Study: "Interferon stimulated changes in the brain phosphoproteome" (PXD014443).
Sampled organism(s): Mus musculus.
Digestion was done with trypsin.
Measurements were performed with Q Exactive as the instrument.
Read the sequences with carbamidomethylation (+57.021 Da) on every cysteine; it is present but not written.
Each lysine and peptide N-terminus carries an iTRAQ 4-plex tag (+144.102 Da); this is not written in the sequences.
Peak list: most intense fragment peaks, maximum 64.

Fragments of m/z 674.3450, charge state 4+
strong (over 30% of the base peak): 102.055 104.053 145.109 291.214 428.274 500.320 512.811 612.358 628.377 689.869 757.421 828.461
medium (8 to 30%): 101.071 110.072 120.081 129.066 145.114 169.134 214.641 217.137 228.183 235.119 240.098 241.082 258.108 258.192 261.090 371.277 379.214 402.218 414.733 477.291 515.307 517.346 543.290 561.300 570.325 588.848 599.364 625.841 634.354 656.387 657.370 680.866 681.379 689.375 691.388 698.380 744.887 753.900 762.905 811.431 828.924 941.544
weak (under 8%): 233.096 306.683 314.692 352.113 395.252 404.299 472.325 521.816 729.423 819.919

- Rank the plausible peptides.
  LLEQEALMEQQDAKS(+79.97)PSHK
Chance of being right: 0.99

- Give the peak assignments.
  291.214 is y1, 428.274 is y2, 214.641 is y2^2, 515.307 is y3, 612.358 is y4, 306.683 is y4^2, 258.192 is b1, 371.277 is b2, 500.320 is b3, 628.377 is b4, 757.421 is b5, 828.461 is b6, 941.544 is b7, 681.379 is y5-H3PO4, 477.291 is y6-H3PO4^2, 512.811 is y7-H3PO4^2, 570.325 is y8-H3PO4^2, 634.354 is y9-H3PO4^2, 698.380 is y10-H3PO4^2, 762.905 is y11-H3PO4^2, 811.431 is b6-NH3, 472.325 is a3, 729.423 is a5, 233.096 is ME-CO internal, 240.098 is EQ-H2O internal, 258.108 is EQ internal, 261.090 is ME internal, 101.071 is immonium Q, 102.055 is immonium E, 104.053 is immonium M, 110.072 is immonium H, 145.109 is intact tag

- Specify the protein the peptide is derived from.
  Formin-like protein 2 (Fmnl2, A2APV2), residues 1001 to 1019.

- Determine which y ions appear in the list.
  y1, y2, y3 and y4.

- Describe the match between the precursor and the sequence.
  We calculate m/z 674.3438, so the error is +1.8 ppm.

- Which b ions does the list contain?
  b1, b2, b3, b4, b5, b6 and b7.